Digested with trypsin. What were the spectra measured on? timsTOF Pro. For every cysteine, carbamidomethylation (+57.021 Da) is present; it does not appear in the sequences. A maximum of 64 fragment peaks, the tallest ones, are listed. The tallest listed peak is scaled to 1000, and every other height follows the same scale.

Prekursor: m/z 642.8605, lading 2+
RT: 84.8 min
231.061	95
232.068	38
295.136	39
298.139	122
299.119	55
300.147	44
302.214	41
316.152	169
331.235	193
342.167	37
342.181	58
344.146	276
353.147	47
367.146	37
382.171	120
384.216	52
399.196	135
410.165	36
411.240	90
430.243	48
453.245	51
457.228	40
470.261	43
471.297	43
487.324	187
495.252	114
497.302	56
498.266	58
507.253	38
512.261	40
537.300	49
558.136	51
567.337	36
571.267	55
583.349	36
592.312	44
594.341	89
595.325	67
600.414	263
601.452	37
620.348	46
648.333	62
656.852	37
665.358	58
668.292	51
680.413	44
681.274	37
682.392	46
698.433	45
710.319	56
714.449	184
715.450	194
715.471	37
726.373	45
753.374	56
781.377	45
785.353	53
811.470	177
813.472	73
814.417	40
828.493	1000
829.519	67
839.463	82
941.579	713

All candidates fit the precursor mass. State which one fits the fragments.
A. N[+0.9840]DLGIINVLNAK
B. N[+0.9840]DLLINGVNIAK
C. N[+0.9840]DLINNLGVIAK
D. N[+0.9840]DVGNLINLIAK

C fits best.

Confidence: high, 98%
Peak labels: 828.493 (y8) | 941.579 (y9) | 344.146 (b3) | 600.414 (y6) | 331.235 (y3) | 487.324 (y5) | 714.449 (y7) | 811.470 (y8-NH3) | 316.152 (a3) | 399.196 (int(NNLG)) | 231.061 (b2) | 571.267 (b5) | 668.292 (b6-NH3) | 781.377 (b7-NH3) | 471.297 (y9++) | 457.228 (b4)